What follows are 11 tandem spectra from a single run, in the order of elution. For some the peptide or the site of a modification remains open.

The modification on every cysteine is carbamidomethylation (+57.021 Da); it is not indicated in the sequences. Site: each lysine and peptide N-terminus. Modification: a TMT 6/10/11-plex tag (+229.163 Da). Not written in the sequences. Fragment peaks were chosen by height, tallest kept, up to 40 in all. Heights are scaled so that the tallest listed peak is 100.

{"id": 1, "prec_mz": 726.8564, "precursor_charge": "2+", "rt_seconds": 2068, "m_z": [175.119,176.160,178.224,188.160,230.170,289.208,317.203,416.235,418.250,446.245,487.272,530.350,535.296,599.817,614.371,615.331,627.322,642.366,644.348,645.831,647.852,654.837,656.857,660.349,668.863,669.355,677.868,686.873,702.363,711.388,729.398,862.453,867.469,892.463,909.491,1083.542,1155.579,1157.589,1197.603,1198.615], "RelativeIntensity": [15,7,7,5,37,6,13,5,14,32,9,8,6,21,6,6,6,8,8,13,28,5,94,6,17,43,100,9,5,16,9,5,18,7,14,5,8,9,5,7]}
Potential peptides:
  SEPVS[Phospho]PSRER, probability 95%
Calculated monoisotopic mass: 1451.6973 Da
Matched intensity: 43%
Bonds covered: 5 of 9
Fragment ions:
mz,ion
175.119,y1
644.348,y5
317.203,b1
446.245,b2
642.366,b4
627.322,y5-17
909.491,y8-98
711.388,b5-98
289.208,a1
418.250,a2
614.371,a4
677.868,precursor-98^2+
230.170,intact tag

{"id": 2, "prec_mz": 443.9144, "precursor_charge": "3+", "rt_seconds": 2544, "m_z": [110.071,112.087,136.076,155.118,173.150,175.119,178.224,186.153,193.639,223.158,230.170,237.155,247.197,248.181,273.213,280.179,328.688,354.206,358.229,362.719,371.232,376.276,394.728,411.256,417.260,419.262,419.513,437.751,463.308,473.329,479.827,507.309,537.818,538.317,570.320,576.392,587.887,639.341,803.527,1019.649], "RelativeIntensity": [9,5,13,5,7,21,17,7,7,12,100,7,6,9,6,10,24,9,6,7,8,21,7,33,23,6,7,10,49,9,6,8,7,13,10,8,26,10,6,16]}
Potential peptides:
  RSNS[Phospho]ISK, probability 95%
Calculated monoisotopic mass: 1328.7219 Da
Matched intensity: 46%
Bonds covered: 5 of 6
Fragment ions:
mz,ion
376.276,y1
463.308,y2
576.392,y3
193.639,b1^2+
237.155,b2^2+
570.320,b3-17
328.688,b4-98^2+
411.256,precursor-98^3+
112.087,imm R-17
230.170,intact tag

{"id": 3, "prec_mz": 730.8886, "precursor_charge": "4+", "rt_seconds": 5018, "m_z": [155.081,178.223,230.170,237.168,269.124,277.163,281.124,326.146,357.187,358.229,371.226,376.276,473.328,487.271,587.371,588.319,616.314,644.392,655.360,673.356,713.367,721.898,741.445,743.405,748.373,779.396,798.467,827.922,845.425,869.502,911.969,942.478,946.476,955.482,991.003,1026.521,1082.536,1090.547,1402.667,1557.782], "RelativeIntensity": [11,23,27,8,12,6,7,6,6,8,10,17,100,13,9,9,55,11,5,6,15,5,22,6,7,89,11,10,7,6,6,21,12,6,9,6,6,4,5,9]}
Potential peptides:
  QEEPPPGPQRPDPPASAAAGPGNPK, probability 99%
Calculated monoisotopic mass: 2919.5245 Da
Matched intensity: 83%
Bonds covered: 17 of 24
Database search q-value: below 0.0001
Fragment ions:
mz,ion
376.276,y1
473.328,y2
237.168,y2^2+
587.371,y3
644.392,y4
741.445,y5
371.226,y5^2+
798.467,y6
869.502,y7
358.229,b1
487.271,b2
616.314,b3
713.367,b4
673.356,b10^2+
1557.782,b12
779.396,b12^2+
827.922,b13^2+
911.969,b15^2+
955.482,b16^2+
991.003,b17^2+
1026.521,b18^2+
1090.547,b20^2+
946.476,b7-18
588.319,a3
155.081,internal-PG
269.124,internal-PGN
326.146,internal-GPGN
230.170,intact tag

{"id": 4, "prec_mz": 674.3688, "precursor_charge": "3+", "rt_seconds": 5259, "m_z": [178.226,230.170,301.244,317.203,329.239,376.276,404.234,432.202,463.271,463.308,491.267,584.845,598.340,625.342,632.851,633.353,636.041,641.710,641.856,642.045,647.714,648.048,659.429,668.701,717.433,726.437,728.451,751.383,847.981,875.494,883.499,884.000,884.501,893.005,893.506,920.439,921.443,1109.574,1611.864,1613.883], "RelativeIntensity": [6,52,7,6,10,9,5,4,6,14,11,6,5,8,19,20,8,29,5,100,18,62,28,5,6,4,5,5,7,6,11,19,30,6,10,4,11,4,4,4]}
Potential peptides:
  SSSPYSKS[Phospho]PVSK, probability 98%
Calculated monoisotopic mass: 2020.0851 Da
Matched intensity: 38%
Bonds covered: 8 of 11
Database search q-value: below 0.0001
Fragment ions:
mz,ion
376.276,y1
463.308,y2
659.429,y4
317.203,b1
404.234,b2
491.267,b3
751.383,b5
598.340,b7^2+
728.451,y5-98
632.851,b8-98^2+
463.271,a3
641.710,precursor-98^3+
668.701,precursor-17^3+
230.170,intact tag
633.353,b8-98^2+ M+1

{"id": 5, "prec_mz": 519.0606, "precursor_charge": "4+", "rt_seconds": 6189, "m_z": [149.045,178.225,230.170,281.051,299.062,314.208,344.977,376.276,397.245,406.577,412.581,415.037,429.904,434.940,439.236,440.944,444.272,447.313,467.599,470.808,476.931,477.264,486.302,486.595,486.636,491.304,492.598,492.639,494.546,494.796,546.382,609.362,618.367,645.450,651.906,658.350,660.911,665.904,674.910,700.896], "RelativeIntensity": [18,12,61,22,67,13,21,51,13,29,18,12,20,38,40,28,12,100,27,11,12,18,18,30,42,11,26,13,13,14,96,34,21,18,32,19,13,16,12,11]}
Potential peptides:
  KQRS[Phospho]YNLVVAK, probability 99%
Calculated monoisotopic mass: 2072.2116 Da
Matched intensity: 44%
Bonds covered: 5 of 10
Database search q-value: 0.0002
Fragment ions:
mz,ion
376.276,y1
447.313,y2
546.382,y3
645.450,y4
658.350,b6^2+
439.236,b6^3+
476.931,b7^3+
470.808,b4-98^2+
609.362,b6-98^2+
665.904,b7-98^2+
230.170,intact tag
477.264,b7^3+ M+1

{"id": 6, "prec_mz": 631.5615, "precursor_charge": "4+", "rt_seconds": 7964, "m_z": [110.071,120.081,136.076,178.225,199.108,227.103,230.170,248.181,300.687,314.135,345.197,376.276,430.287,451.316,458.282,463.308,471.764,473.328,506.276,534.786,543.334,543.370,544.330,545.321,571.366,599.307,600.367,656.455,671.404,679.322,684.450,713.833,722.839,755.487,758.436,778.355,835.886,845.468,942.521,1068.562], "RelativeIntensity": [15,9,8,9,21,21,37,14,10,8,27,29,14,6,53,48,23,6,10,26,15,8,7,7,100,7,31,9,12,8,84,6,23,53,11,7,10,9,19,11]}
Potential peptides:
  DIILAPESCEGS[Phospho]PSSAHSK, probability 99%
Calculated monoisotopic mass: 2522.2130 Da
Matched intensity: 89%
Bonds covered: 12 of 18
Fragment ions:
mz,ion
376.276,y1
463.308,y2
600.367,y3
300.687,y3^2+
671.404,y4
758.436,y5
845.468,y6
942.521,y7
471.764,y7^2+
345.197,b1
458.282,b2
571.366,b3
684.450,b4
755.487,b5
506.276,y8-98^2+
1068.562,y9-98
534.786,y9-98^2+
599.307,y10-98^2+
679.322,y11-98^2+
722.839,y12-98^2+
835.886,y14-98^2+
430.287,a2
543.370,a3
656.455,a4
199.108,internal-PE-28
227.103,internal-PE
314.135,internal-PES
110.071,imm H
230.170,intact tag

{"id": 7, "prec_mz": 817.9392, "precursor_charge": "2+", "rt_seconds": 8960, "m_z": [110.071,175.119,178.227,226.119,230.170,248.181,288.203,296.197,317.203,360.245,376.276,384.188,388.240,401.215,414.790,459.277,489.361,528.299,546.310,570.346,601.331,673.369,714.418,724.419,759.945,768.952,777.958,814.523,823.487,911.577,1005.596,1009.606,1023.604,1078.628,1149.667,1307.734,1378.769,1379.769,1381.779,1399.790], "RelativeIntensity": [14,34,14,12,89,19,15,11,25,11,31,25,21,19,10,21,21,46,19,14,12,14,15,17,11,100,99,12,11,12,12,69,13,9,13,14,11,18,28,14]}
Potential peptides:
  SAAS[Phospho]PVVISIPER, probability 99%
Calculated monoisotopic mass: 1633.8643 Da
Matched intensity: 58%
Bonds covered: 8 of 12
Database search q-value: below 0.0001
Fragment ions:
mz,ion
175.119,y1
401.215,y3
601.331,y5
714.418,y6
1009.606,y9
317.203,b1
388.240,b2
459.277,b3
384.188,y3-17
1078.628,y10-98
1149.667,y11-98
528.299,b4-98
724.419,b6-98
823.487,b7-98
1023.604,b9-98
360.245,a2
768.952,precursor-98^2+
296.197,internal-PVV
230.170,intact tag

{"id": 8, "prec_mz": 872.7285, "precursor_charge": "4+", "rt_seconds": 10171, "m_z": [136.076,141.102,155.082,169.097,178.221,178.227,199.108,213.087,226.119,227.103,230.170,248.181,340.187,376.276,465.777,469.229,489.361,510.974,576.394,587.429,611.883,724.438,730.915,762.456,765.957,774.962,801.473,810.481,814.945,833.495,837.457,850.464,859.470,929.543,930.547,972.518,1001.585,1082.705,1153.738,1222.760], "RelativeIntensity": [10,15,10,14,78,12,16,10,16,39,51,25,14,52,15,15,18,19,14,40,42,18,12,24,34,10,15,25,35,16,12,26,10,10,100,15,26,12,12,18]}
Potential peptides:
  KPPSTLAS[Phospho]PQTAPEIETSIAPAGESIK, probability 99%
Calculated monoisotopic mass: 3486.8831 Da
Matched intensity: 75%
Bonds covered: 13 of 26
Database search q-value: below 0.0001
Fragment ions:
mz,ion
376.276,y1
489.361,y2
576.394,y3
762.456,y5
833.495,y6
930.547,y7
465.777,y7^2+
1001.585,y8
837.457,y14^2+
587.429,b1
1082.705,b6
1153.738,b7
859.470,b12^2+
972.518,b14^2+
1222.760,b8-98
611.883,b8-98^2+
724.438,b10-98^2+
774.962,b11-98^2+
814.945,b11-18^2+
810.481,b12-98^2+
850.464,b12-18^2+
141.102,internal-AP-28
169.097,internal-AP
199.108,internal-PE-28
226.119,internal-PQ
227.103,internal-PE
340.187,internal-PEI
469.229,internal-PEIE
230.170,intact tag

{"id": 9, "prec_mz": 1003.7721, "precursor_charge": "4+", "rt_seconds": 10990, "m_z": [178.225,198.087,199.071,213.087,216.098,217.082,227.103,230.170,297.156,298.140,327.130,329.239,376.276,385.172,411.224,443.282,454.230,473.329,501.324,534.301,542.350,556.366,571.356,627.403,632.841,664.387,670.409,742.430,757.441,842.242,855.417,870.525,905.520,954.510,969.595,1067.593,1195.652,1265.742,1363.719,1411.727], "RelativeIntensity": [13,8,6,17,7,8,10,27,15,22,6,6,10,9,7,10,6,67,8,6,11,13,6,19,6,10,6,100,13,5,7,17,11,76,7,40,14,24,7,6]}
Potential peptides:
  VNIADPDIQSEVSVQSPEAIAQQPAQVLSQS[Phospho]PK, probability 98%
Calculated monoisotopic mass: 4011.0608 Da
Matched intensity: 89%
Bonds covered: 13 of 32
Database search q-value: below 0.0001
Fragment ions:
mz,ion
376.276,y1
473.329,y2
855.417,y5
1363.719,y10
329.239,b1
443.282,b2
556.366,b3
627.403,b4
742.430,b5
954.510,b7
1067.593,b8
1195.652,b9
1411.727,b11
542.350,y3-98
670.409,y4-98
757.441,y5-98
870.525,y6-98
969.595,y7-98
1265.742,y10-98
198.087,internal-QS-18
199.071,internal-SE-18
213.087,internal-DP
216.098,internal-QS
217.082,internal-SE
227.103,internal-PE
297.156,internal-QPA
298.140,internal-PEA
385.172,internal-SPEA
411.224,internal-PEAI
454.230,internal-PDIQ
230.170,intact tag

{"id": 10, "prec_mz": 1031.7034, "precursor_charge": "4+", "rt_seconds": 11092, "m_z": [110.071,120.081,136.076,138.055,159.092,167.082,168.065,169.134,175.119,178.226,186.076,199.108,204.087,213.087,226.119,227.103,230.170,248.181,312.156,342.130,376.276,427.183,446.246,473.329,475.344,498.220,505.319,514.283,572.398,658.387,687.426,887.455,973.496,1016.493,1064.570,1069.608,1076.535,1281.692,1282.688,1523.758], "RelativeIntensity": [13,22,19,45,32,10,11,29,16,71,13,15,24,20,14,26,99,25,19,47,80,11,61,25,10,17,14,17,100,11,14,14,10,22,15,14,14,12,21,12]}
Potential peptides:
  TDPACLETGQDS[Phospho]EDDSGEPEDWVPDPVDADPVK, probability 30%
  TDPACLET[Phospho]GQDSEDDSGEPEDWVPDPVDADPVK, probability 30%
  TDPACLETGQDSEDDS[Phospho]GEPEDWVPDPVDADPVK, probability 25%
Fragment ions (first sequence):
mz,ion
376.276,y1
475.344,y2
572.398,y3
687.426,y4
1069.608,y8
1281.692,y10
446.246,b2
887.455,b6
1016.493,b7
312.156,internal-VPD
342.130,internal-PED
427.183,internal-DPVD
498.220,internal-PVDAD
159.092,imm W
230.170,intact tag

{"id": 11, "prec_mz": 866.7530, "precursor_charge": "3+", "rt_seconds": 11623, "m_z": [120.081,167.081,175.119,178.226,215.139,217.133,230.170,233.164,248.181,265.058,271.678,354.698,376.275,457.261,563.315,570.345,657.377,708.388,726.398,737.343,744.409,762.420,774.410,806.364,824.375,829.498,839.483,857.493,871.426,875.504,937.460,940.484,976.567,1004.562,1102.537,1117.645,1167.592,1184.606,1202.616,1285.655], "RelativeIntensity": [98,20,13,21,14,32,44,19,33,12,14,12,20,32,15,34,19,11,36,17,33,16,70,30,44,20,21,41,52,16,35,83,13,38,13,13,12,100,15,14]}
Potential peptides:
  SAS[Phospho]LSSLFITPFPS[Phospho]PNSSLTR, probability 80%
  S[Phospho]ASLSSLFITPFPS[Phospho]PNSSLTR, probability 15%
Fragment ions (first sequence):
mz,ion
175.119,y1
563.315,y5
774.410,y7
1102.537,b8
940.484,y9-98
1184.606,y11-98
1285.655,y12-98
457.261,b3-98
570.345,b4-98
657.377,b5-98
737.343,b5-18
744.409,b6-98
824.375,b6-18
857.493,b7-98
937.460,b7-18
1004.562,b8-98
1117.645,b9-98
215.139,internal-IT
265.058,internal-PS[Phospho]
120.081,imm F
230.170,intact tag

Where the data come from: The biological source of the sample is Mus musculus. Sample details: strain: mouse embryonic fibroblasts; material: cells; medium: 25 mM glucose medium; extract: Fe-NTA phosphopeptide enrichment; mixed genotypes: IRE1 knockout and IRE1 knockout with IRE1-HA re-expression. Digested with trypsin. The instrument in this experiment was Orbitrap Fusion Lumos; ions were fragmented by HCD.